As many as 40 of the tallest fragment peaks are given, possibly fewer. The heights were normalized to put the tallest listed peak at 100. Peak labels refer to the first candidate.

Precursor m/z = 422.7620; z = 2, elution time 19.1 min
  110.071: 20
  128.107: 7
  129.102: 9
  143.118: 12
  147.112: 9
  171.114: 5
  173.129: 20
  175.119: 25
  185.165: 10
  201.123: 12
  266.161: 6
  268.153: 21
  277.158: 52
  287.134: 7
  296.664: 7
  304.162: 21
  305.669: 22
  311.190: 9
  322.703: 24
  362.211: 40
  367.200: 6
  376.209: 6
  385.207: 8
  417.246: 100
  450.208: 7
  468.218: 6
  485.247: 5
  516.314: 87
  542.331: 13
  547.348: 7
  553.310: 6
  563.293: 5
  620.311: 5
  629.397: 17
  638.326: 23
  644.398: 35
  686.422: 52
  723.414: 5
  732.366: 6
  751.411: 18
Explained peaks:
| m/z | ion |
|---|---|
| 147.112 | y1 |
| 547.348 | y5 |
| 644.398 | y6 |
| 322.703 | y6^2 |
| 201.123 | b2 |
| 385.207 | b4 |
| 129.102 | y1-H2O |
| 367.200 | b4-H2O |
| 173.129 | a2 |
Best candidate: VTPSSIIK
Confidence: confident
Other possibilities: n/a
PTMs: none
Formula: C38H69N9O12
Explained intensity: 17%
Cleavages seen: 4 of 7
Protein match: L-threonylcarbamoyladenylate synthase (Celly_0083, F0RFV8)
Organism: Cellulophaga lytica
Observed mass: 843.509 Da
Looks chimeric with: HKDSIGLVIER [z=3] - y1 175.119, b2 266.161, y2 304.162, y3 417.246, b4 468.218, y4 516.314, y5 629.397, b6 638.326, y6 686.422, b7 751.411

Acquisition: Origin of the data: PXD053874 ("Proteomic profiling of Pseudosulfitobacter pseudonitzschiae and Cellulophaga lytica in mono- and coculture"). The study's record names Cellulophaga lytica and Pseudosulfitobacter pseudonitzschiae. Experimental condition: material: cells from agar colonies; medium: RMAR agar (1.2% agar). Protein digestion was performed with trypsin. The spectra come from Orbitrap Exploris 480, and fragmentation was by HCD.